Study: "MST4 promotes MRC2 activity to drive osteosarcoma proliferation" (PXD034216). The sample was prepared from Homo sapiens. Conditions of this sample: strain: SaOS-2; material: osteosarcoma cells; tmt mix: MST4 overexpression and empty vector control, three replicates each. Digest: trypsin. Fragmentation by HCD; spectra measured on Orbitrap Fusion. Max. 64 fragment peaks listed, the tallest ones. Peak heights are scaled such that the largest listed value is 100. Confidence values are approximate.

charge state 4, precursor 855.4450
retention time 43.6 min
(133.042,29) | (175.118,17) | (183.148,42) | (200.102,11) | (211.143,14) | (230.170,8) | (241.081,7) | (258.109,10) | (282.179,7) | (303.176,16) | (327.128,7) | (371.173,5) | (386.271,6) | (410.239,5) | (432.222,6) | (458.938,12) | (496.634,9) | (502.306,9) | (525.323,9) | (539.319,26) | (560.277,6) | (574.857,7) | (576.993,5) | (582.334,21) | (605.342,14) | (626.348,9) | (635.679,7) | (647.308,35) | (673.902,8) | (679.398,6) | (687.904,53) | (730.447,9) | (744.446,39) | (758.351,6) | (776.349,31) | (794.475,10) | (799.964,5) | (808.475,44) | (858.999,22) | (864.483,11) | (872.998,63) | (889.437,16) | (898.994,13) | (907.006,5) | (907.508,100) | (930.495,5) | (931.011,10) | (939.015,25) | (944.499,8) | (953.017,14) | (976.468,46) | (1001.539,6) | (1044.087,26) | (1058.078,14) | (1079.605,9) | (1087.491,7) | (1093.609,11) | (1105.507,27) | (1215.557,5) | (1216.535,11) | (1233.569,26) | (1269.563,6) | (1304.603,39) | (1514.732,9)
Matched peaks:
| m/z | ion |
|---|---|
| 133.042 | Imm-C(cam) |
| 175.118 | y1 |
| 183.148 | internal-PL-CO |
| 200.102 | internal-AQ |
| 211.143 | internal-PL |
| 230.170 | intact tag |
| 258.109 | internal-QE |
| 282.179 | internal-APL |
| 303.176 | y2 |
| 371.173 | internal-C(+57.02)PI |
| 386.271 | b1 |
| 410.239 | internal-PIAQ |
| 432.222 | y3 |
| 458.938 | b10+++ |
| 496.634 | b11+++ |
| 525.323 | b7++ |
| 539.319 | b12+++ |
| 560.277 | y4 |
| 574.857 | b8++ |
| 582.334 | b13+++ |
| 635.679 | b14+++ |
| 647.308 | y5 |
| 679.398 | b10-NH3++ |
| 687.904 | b10++ |
| 744.446 | b11++ |
| 776.349 | y6 |
| 799.964 | b12-NH3++ |
| 808.475 | b12++ |
| 864.483 | b13-NH3++ |
| 872.998 | b13++ |
| 889.437 | y7 |
| 944.499 | b14-NH3++ |
| 953.017 | b14++ |
| 976.468 | y8 |
| 1001.539 | b15++ |
| 1058.078 | b16++ |
| 1105.507 | y9 |
| 1215.557 | y10-H2O |
| 1216.535 | y10-NH3 |
| 1233.569 | y10 |
| 1304.603 | y11 |
| 1514.732 | y13 |
Assignment: (+229.16)-RAPLRPEVPEIQEC(+57.02)PIAQESLESQEQR
Reliability: 0.99
Formula: C142[13C]4H241N42[15N]O49S; Monoisotopic mass: 3417.7514 Da; Matched intensity: 71%; Measured neutral mass: 3417.751 Da; Stretches of unproven order: A2-E7, P9-E10